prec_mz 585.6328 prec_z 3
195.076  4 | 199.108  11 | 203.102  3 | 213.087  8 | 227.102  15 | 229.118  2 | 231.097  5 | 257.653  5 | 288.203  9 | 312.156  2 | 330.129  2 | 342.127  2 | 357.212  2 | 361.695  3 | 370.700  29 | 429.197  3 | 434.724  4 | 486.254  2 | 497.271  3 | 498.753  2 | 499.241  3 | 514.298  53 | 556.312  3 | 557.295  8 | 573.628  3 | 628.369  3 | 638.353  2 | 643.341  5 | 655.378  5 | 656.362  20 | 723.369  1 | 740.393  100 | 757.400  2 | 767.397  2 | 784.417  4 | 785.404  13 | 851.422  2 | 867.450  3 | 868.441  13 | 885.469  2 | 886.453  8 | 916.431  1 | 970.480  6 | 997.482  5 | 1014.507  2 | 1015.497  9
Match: KVEQ(deam)AVETEPEPELR
Posterior probability: 0.99
Mods: deamidation on Q4
Elemental formula: C75H123N19O29
Precursor mass error: +1.8 ppm
Intensity explained: 91%
Bond coverage: 10 of 14
Precursor neutral mass: 1753.877 Da
Peak labels:
195.076  4 "?" | 199.108  11 "internal-EP-CO" | 203.102  3 "internal-ET-CO" | 213.087  8 "internal-ET-H2O" | 227.102  15 "internal-EP" | 229.118  2 "internal-VE" | 231.097  5 "internal-ET" | 257.653  5 "y4^2+" | 288.203  9 "y2" | 312.156  2 "?" | 330.129  2 "internal-EQ(deam)A" | 342.127  2 "?" | 357.212  2 "b3" | 361.695  3 "y6-H2O^2+" | 370.700  29 "y6^2+" | 429.197  3 "internal-VEQ(deam)A" | 434.724  4 "b8-H2O^2+" | 486.254  2 "b4" | 497.271  3 "y4-NH3" | 498.753  2 "?" | 499.241  3 "b9-H2O^2+" | 514.298  53 "y4" | 556.312  3 "?" | 557.295  8 "b5" | 573.628  3 "?" | 628.369  3 "a6" | 638.353  2 "b6-H2O" | 643.341  5 "y5" | 655.378  5 "?" | 656.362  20 "b6" | 723.369  1 "y6-NH3" | 740.393  100 "y6" | 757.400  2 "?" | 767.397  2 "b7-H2O" | 784.417  4 "?" | 785.404  13 "b7" | 851.422  2 "y7-H2O" | 867.450  3 "?" | 868.441  13 "b8-H2O" | 885.469  2 "?" | 886.453  8 "b8" | 916.431  1 "?" | 970.480  6 "y8" | 997.482  5 "b9-H2O" | 1014.507  2 "?" | 1015.497  9 "b9"

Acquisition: Sample from Homo sapiens. Conditions of this sample: material: cerebrospinal fluid microvesicles. Fragmentation method: HCD.